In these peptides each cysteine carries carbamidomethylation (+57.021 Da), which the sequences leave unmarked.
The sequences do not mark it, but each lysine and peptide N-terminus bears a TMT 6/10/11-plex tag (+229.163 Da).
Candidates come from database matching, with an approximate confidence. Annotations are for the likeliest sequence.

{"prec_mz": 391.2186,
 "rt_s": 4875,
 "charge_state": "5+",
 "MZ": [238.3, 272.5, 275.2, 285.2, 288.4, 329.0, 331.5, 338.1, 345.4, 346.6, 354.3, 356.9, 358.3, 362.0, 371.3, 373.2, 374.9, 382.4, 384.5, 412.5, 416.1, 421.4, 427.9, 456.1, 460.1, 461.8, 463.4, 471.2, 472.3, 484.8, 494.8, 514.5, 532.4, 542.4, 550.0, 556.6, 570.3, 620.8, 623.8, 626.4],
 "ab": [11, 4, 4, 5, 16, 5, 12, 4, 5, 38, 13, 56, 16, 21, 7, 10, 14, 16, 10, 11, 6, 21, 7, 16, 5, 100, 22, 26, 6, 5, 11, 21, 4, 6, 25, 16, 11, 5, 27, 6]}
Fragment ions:
* 288.4 = y4++
* 354.3 = b4++
* 356.9 = y5++
* 358.3 = b1
* 421.4 = y6++
* 461.8 = y10+++
* 463.4 = b6++
* 471.2 = b2
* 472.3 = b2 isotope
* 494.8 = y11+++
* 514.5 = y7++
* 542.4 = a3
* 550.0 = y8++
* 556.6 = b7++
* 570.3 = b3
* 620.8 = b8++
* 623.8 = y9++
Putative peptide: QLVHFAWEHFRPR
ID confidence: 99%
Could also be: -
Chemical formula: C90[13C]4H135N26[15N]O19 | Precursor mass error: +1.7 ppm | Share of listed intensity explained: 64% | Bonds covered: 9 of 12 | Protein: Opioid growth factor receptor (OGFR, Q9NZT2) | Location: 269-281

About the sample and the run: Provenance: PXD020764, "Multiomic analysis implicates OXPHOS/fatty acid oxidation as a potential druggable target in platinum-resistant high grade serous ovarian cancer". The analysed material came from Homo sapiens. Experimental condition: material: cells; health: high grade serous ovarian cancer; extract: acetyl-lysine peptide enrichment (acetylome); multiplexed conditions: cell line pairs (platinum-sensitive and resistant), carboplatin 8 h, 24 h or vehicle, plus bridge channel. The peptides come from proteins digested with trypsin. Spectra from Orbitrap Fusion, fragmentation method CID. Expect fragment mass errors of up to 0.5 m/z.